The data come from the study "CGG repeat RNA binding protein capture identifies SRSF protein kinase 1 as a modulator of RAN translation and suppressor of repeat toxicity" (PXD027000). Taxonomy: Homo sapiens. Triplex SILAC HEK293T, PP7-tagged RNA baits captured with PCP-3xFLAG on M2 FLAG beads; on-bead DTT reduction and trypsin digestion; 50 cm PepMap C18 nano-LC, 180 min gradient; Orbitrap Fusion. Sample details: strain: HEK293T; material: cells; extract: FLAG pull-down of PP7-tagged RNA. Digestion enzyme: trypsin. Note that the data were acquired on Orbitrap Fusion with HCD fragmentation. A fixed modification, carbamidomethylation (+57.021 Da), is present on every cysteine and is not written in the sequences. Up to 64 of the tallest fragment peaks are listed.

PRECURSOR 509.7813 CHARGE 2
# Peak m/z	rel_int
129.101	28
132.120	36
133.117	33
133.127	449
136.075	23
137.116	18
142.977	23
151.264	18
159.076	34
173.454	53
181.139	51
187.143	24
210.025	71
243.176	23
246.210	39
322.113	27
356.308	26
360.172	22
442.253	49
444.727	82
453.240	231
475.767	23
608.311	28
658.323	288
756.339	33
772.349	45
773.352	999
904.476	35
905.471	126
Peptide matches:
* IK[+4.0251]DSENFR[+6.0201]: 0.99
PTMs: a SILAC label on K2 and a heavy SILAC label on R8
Molecular formula: C37[13C]6H65[2H]4N13O15
Calculated monoisotopic mass: 1017.5488 Da
Matched intensity: 63%
Cleavages seen: 5 of 7
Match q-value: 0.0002
Protein match: Pre-mRNA-splicing factor CWC22 homolog (CWC22, Q9HCG8)
Location: 840-847
Residues the ladder does not order: S4-E5, N6-F7
Fragment matches:
| m/z | ion |
|---|---|
| 773.352 | y6 |
| 658.323 | y5 |
| 453.240 | y7++ |
| 905.471 | y7 |
| 444.727 | y7-NH3++ |
| 181.139 | y1 |
| 442.253 | y3 |
| 246.210 | b2 |